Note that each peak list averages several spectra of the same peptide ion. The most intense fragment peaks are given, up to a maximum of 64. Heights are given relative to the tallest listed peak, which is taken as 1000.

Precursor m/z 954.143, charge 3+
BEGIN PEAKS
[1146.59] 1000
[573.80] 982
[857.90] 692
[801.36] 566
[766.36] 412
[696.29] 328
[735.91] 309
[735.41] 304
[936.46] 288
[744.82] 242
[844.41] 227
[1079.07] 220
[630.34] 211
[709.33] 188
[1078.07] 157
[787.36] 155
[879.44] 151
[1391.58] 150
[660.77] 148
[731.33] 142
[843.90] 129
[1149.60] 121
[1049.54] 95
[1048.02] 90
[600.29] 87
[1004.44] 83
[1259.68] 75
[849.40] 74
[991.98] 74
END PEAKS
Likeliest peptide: KGEADVMLC(+57.02)GGSDAPIIPIGLGGFVAC(+57.02)R
Probability: 99%
Modified residues: carbamidomethylation on C9 and carbamidomethylation on C27
Elemental formula: C123H202N34O38S3
Share of listed intensity explained: 88%
Order taken from the database: K1-V6, G10-D13, G23-R28
Fragment assignments:
m/z 709.33: y6
m/z 766.36: y7
m/z 879.44: y8
m/z 936.46: y9
m/z 1049.54: y10
m/z 1146.59: y11
m/z 573.80: y11++
m/z 1259.68: y12
m/z 630.34: y12++
m/z 735.41: y14++
m/z 600.29: b6
m/z 731.33: b7
m/z 844.41: b8
m/z 1004.44: b9
m/z 660.77: b13++
m/z 1391.58: b14
m/z 696.29: b14++
m/z 744.82: b15++
m/z 801.36: b16++
m/z 857.90: b17++
m/z 1048.02: b21++
m/z 735.91: y14++ isotope

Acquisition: The sample was taken from Zea mays. The technique used to fragment the peptides was CID.